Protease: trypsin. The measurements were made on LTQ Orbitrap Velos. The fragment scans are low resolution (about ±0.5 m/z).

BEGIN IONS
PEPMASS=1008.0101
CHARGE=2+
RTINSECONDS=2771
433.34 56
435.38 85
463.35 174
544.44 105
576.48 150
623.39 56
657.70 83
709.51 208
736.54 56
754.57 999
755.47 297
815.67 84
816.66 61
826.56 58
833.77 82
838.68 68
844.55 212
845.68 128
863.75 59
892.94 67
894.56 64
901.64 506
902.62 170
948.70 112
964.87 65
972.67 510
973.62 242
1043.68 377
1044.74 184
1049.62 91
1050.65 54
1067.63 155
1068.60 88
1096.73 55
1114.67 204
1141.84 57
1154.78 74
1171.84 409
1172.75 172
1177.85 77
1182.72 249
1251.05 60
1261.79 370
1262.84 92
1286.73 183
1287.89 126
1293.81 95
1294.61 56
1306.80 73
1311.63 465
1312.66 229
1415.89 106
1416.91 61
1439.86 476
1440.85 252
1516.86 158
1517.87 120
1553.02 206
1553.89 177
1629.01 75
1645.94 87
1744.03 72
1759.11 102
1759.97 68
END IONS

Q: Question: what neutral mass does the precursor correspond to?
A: Applying (m/z − 1.00728) × 2 yields 2014.006 Da.

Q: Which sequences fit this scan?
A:
1. KQLETEDQAAFPLGGASPR [99%]

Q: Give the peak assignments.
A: y(6) (544.44), y(7) (657.70), y(8) (754.57), y(8) M+1 (755.47), b(7)-H2O (826.56), b(7) (844.55), b(7) M+1 (845.68), y(9) (901.64), y(9) M+1 (902.62), y(10) (972.67), y(10) M+1 (973.62), y(11) (1043.68), y(11) M+1 (1044.74), b(10)-H2O (1096.73), b(10) (1114.67), y(12)-NH3 (1154.78), y(12) (1171.84), y(12) M+1 (1172.75), b(11) (1261.79), b(11) M+1 (1262.84), y(13) (1286.73), y(13) M+1 (1287.89), y(14) (1415.89), y(14) M+1 (1416.91), y(15) (1516.86), y(15) M+1 (1517.87), y(16) (1645.94), b(17) (1744.03), y(17) (1759.11), y(17) M+1 (1759.97)